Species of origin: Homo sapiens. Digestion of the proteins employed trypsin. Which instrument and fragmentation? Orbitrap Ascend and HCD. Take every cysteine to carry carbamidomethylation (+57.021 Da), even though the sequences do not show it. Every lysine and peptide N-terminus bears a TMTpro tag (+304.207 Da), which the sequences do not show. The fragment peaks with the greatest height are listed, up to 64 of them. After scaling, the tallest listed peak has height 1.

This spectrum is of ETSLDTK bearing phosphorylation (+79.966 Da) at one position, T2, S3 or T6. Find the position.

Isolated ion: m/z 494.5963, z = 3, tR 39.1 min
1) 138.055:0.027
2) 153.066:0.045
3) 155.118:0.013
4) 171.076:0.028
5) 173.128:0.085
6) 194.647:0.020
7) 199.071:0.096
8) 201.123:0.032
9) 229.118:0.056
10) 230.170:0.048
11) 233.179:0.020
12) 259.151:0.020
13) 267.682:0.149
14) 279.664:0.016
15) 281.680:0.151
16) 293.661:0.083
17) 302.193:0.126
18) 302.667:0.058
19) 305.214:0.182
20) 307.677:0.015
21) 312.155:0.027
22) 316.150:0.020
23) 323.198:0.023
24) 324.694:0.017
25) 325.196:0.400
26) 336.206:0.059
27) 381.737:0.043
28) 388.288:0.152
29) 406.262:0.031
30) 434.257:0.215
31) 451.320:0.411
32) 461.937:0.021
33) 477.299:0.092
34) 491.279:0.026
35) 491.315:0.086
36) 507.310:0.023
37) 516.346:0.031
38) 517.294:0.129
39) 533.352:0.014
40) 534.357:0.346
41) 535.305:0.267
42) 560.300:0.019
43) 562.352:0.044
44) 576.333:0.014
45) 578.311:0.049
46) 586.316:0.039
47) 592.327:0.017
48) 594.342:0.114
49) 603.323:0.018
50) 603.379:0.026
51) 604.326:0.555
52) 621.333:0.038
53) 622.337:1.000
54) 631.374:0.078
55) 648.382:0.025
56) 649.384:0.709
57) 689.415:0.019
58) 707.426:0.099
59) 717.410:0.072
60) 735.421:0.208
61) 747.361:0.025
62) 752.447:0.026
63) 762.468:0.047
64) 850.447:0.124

The site turns out to be T6: ETSLDT(+79.97)K. The site that agrees with b3 at 622.337, b4 at 735.421 and b5 at 850.447 is T6 and not S3. The ion evidence from b2 at 535.305, b3 at 622.337 and b4 at 735.421 matches a modified T6 and not a modification on T2.

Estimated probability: 0.99
Fragment assignments: 173.13 is int SL-28, 201.12 is int SL, 229.12 is int LD, 267.68 is y2-98^2+, 305.21 is cleaved tag, 316.15 is int SLD, 325.20 is y3-98^2+, 381.74 is y4-98^2+, 406.26 is a1, 434.26 is b1, 451.32 is y1, 461.94 is prec-98^3+, 507.31 is a2, 517.29 is b2-18, 534.36 is y2-98, 535.31 is b2, 594.34 is a3, 604.33 is b3-18, 622.34 is b3, 649.38 is y3-98, 707.43 is a4, 717.41 is b4-18, 735.42 is b4, 747.36 is y3, 762.47 is y4-98, 850.45 is b5